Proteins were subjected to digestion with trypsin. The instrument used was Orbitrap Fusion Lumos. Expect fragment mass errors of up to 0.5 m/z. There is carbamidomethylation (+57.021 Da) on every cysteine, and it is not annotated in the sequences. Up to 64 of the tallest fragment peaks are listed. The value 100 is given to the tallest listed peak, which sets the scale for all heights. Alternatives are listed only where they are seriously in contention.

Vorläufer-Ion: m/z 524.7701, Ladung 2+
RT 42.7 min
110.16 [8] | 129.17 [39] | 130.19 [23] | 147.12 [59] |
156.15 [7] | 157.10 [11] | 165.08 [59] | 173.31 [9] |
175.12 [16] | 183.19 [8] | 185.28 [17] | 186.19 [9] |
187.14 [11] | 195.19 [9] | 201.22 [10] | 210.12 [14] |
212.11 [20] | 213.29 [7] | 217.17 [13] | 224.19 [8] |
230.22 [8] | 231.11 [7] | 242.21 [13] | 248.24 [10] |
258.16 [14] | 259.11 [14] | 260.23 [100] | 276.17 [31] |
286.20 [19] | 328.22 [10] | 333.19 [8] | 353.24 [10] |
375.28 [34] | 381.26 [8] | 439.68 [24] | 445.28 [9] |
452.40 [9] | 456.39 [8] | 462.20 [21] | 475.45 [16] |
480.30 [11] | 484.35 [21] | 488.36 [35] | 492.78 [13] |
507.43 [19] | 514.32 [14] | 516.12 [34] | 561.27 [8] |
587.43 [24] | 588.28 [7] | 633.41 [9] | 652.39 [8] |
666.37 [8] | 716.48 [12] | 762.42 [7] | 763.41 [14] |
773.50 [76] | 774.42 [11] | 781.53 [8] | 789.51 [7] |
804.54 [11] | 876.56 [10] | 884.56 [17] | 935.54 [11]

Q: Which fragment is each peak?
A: 260.23 -> y2, 773.50 -> y7, 147.12 -> y1, 129.17 -> y1-18, 488.36 -> y4, 375.28 -> y3, 516.12 -> precursor-18(2+), 276.17 -> b2, 587.43 -> y5, 462.20 -> b4, 884.56 -> y8-17 or b8-18, 258.16 -> b2-18, 242.21 -> y2-18, 716.48 -> y6, 774.42 -> y7 iso1, 248.24 -> a2, 445.28 -> b4-17, 561.27 -> b5, 333.19 -> b3, 588.28 -> y5 iso1, 789.51 -> b7

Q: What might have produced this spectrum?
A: M(+15.99)QGEVIDIK
Estimated confidence: almost certain, 99%